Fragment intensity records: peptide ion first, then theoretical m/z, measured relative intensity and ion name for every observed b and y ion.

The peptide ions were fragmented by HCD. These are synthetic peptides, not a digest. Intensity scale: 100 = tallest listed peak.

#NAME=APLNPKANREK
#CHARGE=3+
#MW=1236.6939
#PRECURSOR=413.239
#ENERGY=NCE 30
Ion m/z	rel_int	label
147.113	2	y1
169.097	14	b2
309.172	5	y5++
373.219	9	y6++
421.746	91	y7++
478.767	68	y8++
535.309	84	y9++
546.299	11	y4
583.836	100	y10++
617.337	45	y5
745.432	5	y6
842.484	45	y7
956.527	7	y8

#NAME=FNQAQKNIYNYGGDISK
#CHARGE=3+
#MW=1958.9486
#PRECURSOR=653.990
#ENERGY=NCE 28
Ion m/z	rel_int	label
147.113	17	y1
234.145	26	y2
262.119	33	b2
347.229	20	y3
370.185	5	y7++
390.177	14	b3
416.209	23	b7++
461.214	8	b4
472.751	9	b8++
508.738	5	y9++
519.277	20	y5
554.283	5	b9++
576.299	100	y6
589.273	14	b5
611.304	9	b10++
686.349	15	y12++
692.836	4	b11++
717.368	17	b6
739.362	68	y7
750.378	14	y13++
785.897	31	y14++
831.411	36	b7
849.926	29	y15++
853.405	98	y8
906.947	16	y16++
907.429	16	b16++
944.495	37	b8
1016.468	64	y9
1107.558	9	b9
1129.552	10	y10
1221.601	7	b10
1243.595	8	y11
1371.690	4	y12

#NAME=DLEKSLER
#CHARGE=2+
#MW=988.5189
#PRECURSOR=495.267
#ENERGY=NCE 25
Ion m/z	rel_int	label
229.118	50	b2
381.211	50	y6++
437.753	75	y7++
486.256	50	b4
504.278	100	y4
632.373	75	y5
761.415	75	y6

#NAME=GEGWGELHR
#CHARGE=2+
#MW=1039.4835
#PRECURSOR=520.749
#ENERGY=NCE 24
Ion m/z	rel_int	label
175.119	14	y1
187.071	21	b2
244.093	5	b3
306.167	2	y5++
312.178	14	y2
399.206	22	y6++
425.262	16	y3
427.717	96	y7++
430.172	12	b4
487.194	2	b5
492.238	7	y8++
554.305	11	y4
611.326	100	y5
616.236	2	b6
729.320	3	b7
797.405	11	y6
854.427	43	y7
866.379	9	b8

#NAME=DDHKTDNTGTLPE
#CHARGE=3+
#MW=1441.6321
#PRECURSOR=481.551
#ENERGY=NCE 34
Ion m/z	rel_int	label
148.060	12	y1
245.113	100	y2
368.120	5	b3
464.194	3	b8++
492.704	4	b9++
496.215	3	b4
543.228	7	b10++
597.263	1	b5
599.770	1	b11++
712.290	2	b6
826.333	1	b7
984.402	1	b9
1085.449	3	b10

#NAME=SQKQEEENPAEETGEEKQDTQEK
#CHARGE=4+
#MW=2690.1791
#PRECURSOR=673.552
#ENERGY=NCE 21
Ion m/z	rel_int	label
216.098	10	b2
365.672	4	b6++
430.193	11	b7++
472.251	2	b4
487.215	42	b8++
503.246	2	y8++
505.262	2	y4
535.741	8	b9++
571.260	13	b10++
573.595	100	y15+++
596.278	5	y10++
601.294	3	b5
611.610	18	y16+++
635.781	6	b11++
646.802	8	y11++
648.620	1	b17+++
654.624	2	y17+++
697.638	1	y18+++
700.302	2	b12++
711.323	17	y12++
730.337	5	b6
750.826	1	b13++
775.844	44	y13++
783.338	2	y20+++
811.363	18	y14++
826.037	16	y21+++
859.379	10	b7
859.889	83	y15++
916.911	14	y16++
973.422	18	b8
981.432	3	y17++

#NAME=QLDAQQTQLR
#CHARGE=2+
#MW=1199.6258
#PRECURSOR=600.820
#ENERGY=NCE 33
Ion m/z	rel_int	label
175.119	21	y1
242.150	13	b2
288.203	18	y2
357.177	7	b3
387.217	2	y6++
416.262	19	y3
422.735	1	y7++
428.214	8	b4
517.309	50	y4
556.273	2	b5
645.368	72	y5
773.426	46	y6
844.464	39	y7
959.490	100	y8
1072.575	8	y9

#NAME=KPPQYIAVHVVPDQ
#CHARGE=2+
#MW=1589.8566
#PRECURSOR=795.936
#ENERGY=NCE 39
Ion m/z	rel_int	label
147.076	65	y1
226.155	18	b2
262.103	62	y2
359.156	100	y3
458.225	22	y4
517.793	27	b9++
567.327	5	b10++
614.330	5	b5
694.352	4	y6
727.414	5	b6
798.451	22	b7
897.519	83	b8
1034.578	20	b9
1133.647	13	b10
1232.715	7	b11

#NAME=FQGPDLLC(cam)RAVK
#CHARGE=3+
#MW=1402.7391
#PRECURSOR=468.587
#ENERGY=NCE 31
Ion m/z	rel_int	label
147.113	15	y1
246.181	4	y2
276.134	17	b2
317.218	1	y3
333.156	2	b3
373.721	3	y6++
430.263	14	y7++
473.319	4	y4
487.776	4	y8++
536.303	15	y9++
564.813	100	y10++
628.843	7	y11++
633.350	22	y5
746.434	22	y6
859.518	9	y7
974.545	8	y8
1071.598	1	y9

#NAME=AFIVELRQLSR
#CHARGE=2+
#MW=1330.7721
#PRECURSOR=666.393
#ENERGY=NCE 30
Ion m/z	rel_int	label
175.119	85	y1
219.113	70	b2
262.151	15	y2
332.197	59	b3
375.235	17	y3
386.743	100	y6++
431.265	8	b4
500.799	18	y8++
503.294	27	y4
560.308	19	b5
659.395	9	y5
829.493	25	b7
957.552	10	b8
1070.636	18	b9
1157.668	68	b10

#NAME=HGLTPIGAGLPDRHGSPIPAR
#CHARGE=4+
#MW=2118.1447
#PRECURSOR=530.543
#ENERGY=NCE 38
Ion m/z	rel_int	label
175.119	23	y1
195.088	13	b2
253.640	6	b5++
277.176	2	y5++
308.172	9	b3
310.182	2	b6++
338.692	7	b7++
343.209	25	y3
374.211	2	b8++
401.551	2	y11+++
402.722	1	b9++
409.219	68	b4
417.733	2	y8++
456.293	2	y4
495.783	31	y9++
506.272	4	b5
553.346	15	y5
601.823	100	y11++
619.356	6	b6
640.378	3	y6
658.365	10	y12++
676.378	20	b7
686.876	33	y13++
697.399	8	y7
722.394	10	y14++
747.415	2	b8
750.905	69	y15++
804.436	18	b9
807.447	5	y16++
832.437	4	b17++
834.458	12	y8
855.974	1	y17++

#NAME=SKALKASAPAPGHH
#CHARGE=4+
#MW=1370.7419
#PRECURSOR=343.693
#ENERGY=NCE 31
Ion m/z	rel_int	label
156.077	100	y1
216.134	27	b2
224.109	58	y4++
287.171	14	b3
293.136	19	y2
300.197	8	b6++
308.154	4	y6++
343.713	7	b7++
350.157	30	y3
379.232	30	b8++
400.255	40	b4
427.758	7	b9++
447.210	82	y4
518.247	5	y5
528.350	5	b5
599.388	10	b6
615.300	2	y6
686.420	4	b7
757.457	7	b8